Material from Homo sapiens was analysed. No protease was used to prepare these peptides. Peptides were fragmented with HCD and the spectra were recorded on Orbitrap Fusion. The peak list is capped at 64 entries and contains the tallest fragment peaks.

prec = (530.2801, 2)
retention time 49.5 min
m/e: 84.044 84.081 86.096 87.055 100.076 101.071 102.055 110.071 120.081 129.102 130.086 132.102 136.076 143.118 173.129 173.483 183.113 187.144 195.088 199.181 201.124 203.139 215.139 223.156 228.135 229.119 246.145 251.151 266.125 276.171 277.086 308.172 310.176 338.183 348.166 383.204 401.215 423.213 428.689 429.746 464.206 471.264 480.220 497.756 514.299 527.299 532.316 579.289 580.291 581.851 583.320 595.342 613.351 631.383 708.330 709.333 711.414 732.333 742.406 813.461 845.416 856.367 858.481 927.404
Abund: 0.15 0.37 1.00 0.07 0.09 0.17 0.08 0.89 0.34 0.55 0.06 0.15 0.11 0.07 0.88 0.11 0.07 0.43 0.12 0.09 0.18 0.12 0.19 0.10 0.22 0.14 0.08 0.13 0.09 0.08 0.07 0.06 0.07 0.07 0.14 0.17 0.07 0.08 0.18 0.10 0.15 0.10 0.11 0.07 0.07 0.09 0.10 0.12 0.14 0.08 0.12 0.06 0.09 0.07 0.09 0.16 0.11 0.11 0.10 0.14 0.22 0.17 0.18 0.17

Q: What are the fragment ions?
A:
ion	m/z
imm L/I	86.096
imm N	87.055
imm H	110.071
y1	132.102
a2	187.144
b2	215.139
y2-18	228.135
y2-17	229.119
y2	246.145
y3	383.204
y7^2	423.213
b6-64	613.351
y6	732.333
y7	845.416

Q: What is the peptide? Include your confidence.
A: TLLM[Oxidation]TTHNL, probability 0.99
Likely co-fragmented peptide: SIFKSLHQV, 2+, precursor 529.80. Ions: b2 201.124, y5 583.320, y6 711.414, b7 813.461, y7 858.481